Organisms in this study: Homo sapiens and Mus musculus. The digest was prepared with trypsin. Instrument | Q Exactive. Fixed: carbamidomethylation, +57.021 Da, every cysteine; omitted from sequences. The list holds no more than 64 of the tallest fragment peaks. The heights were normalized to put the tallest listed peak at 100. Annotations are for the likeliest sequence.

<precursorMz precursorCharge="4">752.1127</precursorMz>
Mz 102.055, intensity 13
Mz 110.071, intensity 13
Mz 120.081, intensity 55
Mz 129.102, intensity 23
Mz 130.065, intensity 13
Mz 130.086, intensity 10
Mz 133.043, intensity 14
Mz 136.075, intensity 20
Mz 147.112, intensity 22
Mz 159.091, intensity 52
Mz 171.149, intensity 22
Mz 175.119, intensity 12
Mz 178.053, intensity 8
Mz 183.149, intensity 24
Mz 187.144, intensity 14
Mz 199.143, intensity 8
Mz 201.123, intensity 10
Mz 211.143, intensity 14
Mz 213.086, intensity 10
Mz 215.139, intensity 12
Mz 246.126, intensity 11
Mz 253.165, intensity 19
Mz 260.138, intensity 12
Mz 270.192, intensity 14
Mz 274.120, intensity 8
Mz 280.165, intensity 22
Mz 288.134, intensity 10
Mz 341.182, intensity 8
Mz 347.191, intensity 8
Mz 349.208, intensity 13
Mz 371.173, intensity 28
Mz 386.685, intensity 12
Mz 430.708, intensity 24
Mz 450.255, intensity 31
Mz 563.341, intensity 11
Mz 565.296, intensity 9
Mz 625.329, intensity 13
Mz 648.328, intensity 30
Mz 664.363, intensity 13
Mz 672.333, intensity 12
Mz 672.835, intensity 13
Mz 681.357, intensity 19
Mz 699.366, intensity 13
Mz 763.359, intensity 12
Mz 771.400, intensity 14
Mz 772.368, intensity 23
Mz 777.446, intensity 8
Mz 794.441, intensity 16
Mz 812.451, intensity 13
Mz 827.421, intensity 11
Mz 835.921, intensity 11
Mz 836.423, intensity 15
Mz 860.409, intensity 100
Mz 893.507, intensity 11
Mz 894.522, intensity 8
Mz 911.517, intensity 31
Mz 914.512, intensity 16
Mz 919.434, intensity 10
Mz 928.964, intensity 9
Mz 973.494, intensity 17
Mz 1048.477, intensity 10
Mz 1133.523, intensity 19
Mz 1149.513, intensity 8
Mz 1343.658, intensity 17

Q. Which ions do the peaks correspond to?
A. y1 = 147.112, y3 = 347.191, y5 = 565.296, y6 = 664.363, y7 = 777.446, y8 = 914.512, y14++ = 771.400, y15++ = 835.921, y16++ = 928.964, b2 = 270.192, b5 = 625.329, b6 = 772.368, b6++ = 386.685, b7 = 919.434, b8 = 1048.477, b9 = 1149.513, y1-H2O = 129.102, y1-NH3 = 130.086, b2-NH3 = 253.165, b3-H2O++ = 175.119, Imm-E = 102.055, Imm-H = 110.071, Imm-F = 120.081, Imm-W = 159.091, y15++ isotope = 836.423

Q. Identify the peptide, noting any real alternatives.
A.
#1 LRPEEM(+15.99)FETWEDDLNGIHIVAFAEK [confident]